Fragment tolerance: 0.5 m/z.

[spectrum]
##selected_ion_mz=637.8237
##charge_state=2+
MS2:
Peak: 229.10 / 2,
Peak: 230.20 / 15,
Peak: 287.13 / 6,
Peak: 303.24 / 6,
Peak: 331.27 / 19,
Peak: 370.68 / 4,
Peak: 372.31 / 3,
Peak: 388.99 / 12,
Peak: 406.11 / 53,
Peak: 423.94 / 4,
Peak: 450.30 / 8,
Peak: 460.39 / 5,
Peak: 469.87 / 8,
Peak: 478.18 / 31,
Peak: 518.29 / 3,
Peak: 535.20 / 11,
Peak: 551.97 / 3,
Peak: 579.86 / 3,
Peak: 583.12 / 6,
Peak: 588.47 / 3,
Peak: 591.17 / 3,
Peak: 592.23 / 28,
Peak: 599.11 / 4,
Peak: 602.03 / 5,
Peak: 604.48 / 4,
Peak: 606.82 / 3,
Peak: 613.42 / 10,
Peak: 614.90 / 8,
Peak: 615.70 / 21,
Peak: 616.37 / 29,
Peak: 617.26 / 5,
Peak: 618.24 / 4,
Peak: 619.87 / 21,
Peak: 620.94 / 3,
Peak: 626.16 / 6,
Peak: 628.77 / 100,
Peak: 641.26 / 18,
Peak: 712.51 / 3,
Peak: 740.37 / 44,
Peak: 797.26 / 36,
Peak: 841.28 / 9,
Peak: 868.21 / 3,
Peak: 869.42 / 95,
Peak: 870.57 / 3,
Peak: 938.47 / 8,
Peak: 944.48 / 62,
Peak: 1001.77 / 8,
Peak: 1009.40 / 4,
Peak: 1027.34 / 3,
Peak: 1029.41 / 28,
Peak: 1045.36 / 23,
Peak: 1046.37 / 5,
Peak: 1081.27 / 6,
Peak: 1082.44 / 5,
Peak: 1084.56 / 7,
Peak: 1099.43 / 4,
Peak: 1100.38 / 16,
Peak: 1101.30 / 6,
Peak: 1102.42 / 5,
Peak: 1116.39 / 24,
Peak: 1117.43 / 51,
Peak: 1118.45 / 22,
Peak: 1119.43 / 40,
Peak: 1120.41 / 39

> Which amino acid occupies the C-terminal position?
Arginine (R).

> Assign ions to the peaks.
y3 +C[Carbamidomethyl]AR 406.11
y4 +E 535.20
y6 +YV 797.26
y7 +F 944.48
b1 +[TMT6plex]-T 331.27
b2 +F 478.18
b3 +Y 641.26
b4 +V 740.37
b5 +E 869.42
b6 +C[Carbamidomethyl] 1029.41
b7 +A 1100.38
y2-NH3 229.10
y3-NH3 388.99
a1 303.24
a2 450.30
a3 613.42
prec-H2O^2 628.77
b5 iso1 870.57
b7 iso1 1101.30

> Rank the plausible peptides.
[TMT6plex]-TFYVEC[Carbamidomethyl]AR
Reliability: very high, 99%

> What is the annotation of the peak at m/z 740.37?
Peak at m/z 740.37, assigned b4: the first 4 residues (TFYV), charge 1+.